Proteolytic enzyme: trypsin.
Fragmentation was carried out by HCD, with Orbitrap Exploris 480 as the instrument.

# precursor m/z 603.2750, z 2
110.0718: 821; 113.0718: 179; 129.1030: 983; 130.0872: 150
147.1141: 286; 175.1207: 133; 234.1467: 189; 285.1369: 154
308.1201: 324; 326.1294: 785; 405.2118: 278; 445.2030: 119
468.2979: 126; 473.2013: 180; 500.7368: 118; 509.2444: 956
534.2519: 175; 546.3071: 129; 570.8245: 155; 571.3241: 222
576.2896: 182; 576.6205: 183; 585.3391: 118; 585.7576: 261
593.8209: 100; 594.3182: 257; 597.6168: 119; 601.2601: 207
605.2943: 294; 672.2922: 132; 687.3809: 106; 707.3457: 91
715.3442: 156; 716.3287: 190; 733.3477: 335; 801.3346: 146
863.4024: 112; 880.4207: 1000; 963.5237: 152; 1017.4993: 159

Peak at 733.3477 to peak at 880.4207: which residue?
Gap 147.0730: phenylalanine (F), residue mass 147.0684.

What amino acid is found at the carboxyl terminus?
Lysine, i.e. K.

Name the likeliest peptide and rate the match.
GMHFQAEGNSK
Assignment confidence: 99%

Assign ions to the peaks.
110.0718 immonium H; 129.1030 y1-H2O; 130.0872 y1-NH3; 147.1141 y1; 234.1467 y2; 285.1369 int(HF); 308.1201 b3-H2O; 326.1294 b3; 405.2118 y4; 445.2030 a4; 473.2013 b4; 500.7368 y9-NH3++; 509.2444 y9++; 534.2519 y5; 601.2601 b5; 605.2943 y6; 672.2922 b6; 715.3442 y7-H2O; 716.3287 y7-NH3; 733.3477 y7; 801.3346 b7; 863.4024 y8-NH3; 880.4207 y8

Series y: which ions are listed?
y1, y2, y4, y5, y6, y7, y8 and y9.

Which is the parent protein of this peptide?
OsmC protein (DEACI_2535, A0A8S0Y3A5), residues 10 to 20.

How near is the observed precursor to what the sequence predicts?
Expected m/z 603.2720; deviation +4.9 ppm.